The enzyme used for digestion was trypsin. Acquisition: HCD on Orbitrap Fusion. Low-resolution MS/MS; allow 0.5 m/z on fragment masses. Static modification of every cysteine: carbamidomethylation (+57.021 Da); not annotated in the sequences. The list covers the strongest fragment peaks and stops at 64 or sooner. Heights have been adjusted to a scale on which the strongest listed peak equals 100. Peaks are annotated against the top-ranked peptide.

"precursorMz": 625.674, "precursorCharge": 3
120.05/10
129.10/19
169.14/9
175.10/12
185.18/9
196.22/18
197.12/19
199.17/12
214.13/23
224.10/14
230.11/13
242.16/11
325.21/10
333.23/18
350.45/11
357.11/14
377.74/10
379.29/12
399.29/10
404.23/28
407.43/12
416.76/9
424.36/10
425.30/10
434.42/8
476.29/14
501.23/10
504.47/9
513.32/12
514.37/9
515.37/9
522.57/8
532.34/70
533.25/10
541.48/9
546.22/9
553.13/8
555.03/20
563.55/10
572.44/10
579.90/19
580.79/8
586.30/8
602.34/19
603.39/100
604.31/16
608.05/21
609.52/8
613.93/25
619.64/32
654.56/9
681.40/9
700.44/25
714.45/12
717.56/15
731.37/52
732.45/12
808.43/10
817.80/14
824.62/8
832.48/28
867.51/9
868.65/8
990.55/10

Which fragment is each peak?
{"175.10": "y1", "333.23": "y3", "404.23": "y4", "532.34": "y5", "603.39": "y6", "731.37": "y7", "832.48": "y8", "416.76": "y8++", "990.55": "y10", "579.90": "y12++", "817.80": "y16++", "242.16": "b2", "586.30": "y6-NH3", "325.21": "b3-H2O", "700.44": "b6-NH3", "867.51": "b8-H2O", "717.56": "y14++ or b6", "619.64": "precursor-H2O+++", "120.05": "imm(F)", "533.25": "y5 M+1", "604.31": "y6 M+1", "732.45": "y7 M+1"}

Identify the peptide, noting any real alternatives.
QLTVKFPAGTTQAQASAR 0.99